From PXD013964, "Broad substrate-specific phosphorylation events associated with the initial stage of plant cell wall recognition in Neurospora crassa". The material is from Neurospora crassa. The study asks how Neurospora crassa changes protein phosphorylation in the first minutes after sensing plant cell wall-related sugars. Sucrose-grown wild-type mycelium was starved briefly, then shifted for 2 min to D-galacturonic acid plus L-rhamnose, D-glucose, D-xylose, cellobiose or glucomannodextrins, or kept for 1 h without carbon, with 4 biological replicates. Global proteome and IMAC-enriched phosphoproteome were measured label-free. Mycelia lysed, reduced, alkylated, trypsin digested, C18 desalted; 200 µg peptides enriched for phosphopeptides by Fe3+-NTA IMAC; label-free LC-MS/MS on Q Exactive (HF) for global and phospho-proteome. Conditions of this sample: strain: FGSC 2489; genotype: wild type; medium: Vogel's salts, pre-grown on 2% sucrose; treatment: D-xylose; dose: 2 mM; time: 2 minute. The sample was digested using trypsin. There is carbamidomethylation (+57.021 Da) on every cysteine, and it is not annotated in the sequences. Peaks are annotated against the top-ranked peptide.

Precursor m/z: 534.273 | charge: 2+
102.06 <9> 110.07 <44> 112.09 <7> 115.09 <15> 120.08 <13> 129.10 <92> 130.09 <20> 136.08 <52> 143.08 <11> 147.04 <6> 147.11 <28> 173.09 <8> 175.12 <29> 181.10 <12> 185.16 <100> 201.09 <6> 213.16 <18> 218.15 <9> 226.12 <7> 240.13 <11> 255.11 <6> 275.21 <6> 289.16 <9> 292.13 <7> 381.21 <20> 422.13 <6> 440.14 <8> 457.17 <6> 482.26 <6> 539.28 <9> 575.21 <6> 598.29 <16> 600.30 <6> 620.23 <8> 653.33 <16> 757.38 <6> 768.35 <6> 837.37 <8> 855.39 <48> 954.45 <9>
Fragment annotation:
  147.11 y1 +K
  218.15 y2 +A
  381.21 y3 +Y
  482.26 y4 +T
  539.28 y5 +G
  653.33 y6 +N
  768.35 y7 +D
  855.39 y8 +S
  954.45 y9 +V
  213.16 b2 +IV
  129.10 y1-H2O
  130.09 y1-NH3
  837.37 y8-H2O
  185.16 a2
  136.08 immonium Y
First choice: IVSDNGTYAK
How sure: high
Other candidates: none
Elemental formula: C46H74N12O17 | Theoretical neutral mass: 1066.5295 Da | Explained intensity: 62% | Backbone bonds with an ion: 9 of 9 | Source protein: Nucleolar protein 56 (NCU06943, Q7S0H3) | Location: 212-221 | Precursor neutral mass: 1066.531 Da | Residues the ladder does not order: none